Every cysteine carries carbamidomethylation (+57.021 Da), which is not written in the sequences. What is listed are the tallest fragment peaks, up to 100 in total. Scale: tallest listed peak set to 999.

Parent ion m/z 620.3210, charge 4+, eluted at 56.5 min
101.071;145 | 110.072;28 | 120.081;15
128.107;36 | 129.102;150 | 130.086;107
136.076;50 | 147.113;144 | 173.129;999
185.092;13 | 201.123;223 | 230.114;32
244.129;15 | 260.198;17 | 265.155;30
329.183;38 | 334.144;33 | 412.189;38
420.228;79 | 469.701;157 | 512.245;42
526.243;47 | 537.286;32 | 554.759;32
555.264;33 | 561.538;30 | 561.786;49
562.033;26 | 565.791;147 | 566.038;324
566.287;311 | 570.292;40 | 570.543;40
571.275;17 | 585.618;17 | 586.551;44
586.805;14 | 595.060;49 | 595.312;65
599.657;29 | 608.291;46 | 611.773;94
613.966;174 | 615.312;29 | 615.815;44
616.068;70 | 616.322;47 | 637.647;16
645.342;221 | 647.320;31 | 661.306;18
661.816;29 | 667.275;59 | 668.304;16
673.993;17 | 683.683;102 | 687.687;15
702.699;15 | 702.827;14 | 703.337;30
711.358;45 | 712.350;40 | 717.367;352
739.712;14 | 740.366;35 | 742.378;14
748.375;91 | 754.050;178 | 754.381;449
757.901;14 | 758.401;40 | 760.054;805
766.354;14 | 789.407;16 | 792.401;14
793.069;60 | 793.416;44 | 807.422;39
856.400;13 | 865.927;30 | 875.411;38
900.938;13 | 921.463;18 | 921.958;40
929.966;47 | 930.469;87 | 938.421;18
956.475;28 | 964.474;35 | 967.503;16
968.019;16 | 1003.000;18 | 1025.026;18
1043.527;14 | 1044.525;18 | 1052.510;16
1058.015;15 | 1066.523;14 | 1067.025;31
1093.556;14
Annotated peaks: y1 (147.11), y2 (260.20), y3 (420.23), y15 3+ (599.66), y16 2+ (967.50), y16 3+ (645.34), y17 2+ (1025.03), y17 3+ (683.68), y18 3+ (717.37), y19 3+ (760.05), y19 4+ (570.29), y20 4+ (595.06), b2 (201.12), b3 (329.18), b19 3+ (740.37), y1-H2O (129.10), y1-NH3 (130.09), a2 (173.13), p-H2O 4+ (615.82), p-NH3 4+ (616.07), QT internal (230.11), Imm-Q (101.07), Imm-H (110.07), y19 4+ isotope (570.54), y20 4+ isotope (595.31), p-NH3 4+ isotope (616.32)
Potential peptides:
- TVQTDHNAVQRHRSTIVDCLK (prob. 90%)
Calculated monoisotopic mass: 2477.2557 Da; Precursor error: -0.3 ppm; Matched intensity: 51%; Bonds covered: 9 of 20; Protein match: AP-1 complex subunit gamma-1 (AP1G1, O43747); Protein positions: 335-355

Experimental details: Source organism: Homo sapiens. The sample: method: Q Exactive, LC-MS/MS. The enzyme used for digestion was trypsin. The technique used to fragment the peptides was HCD.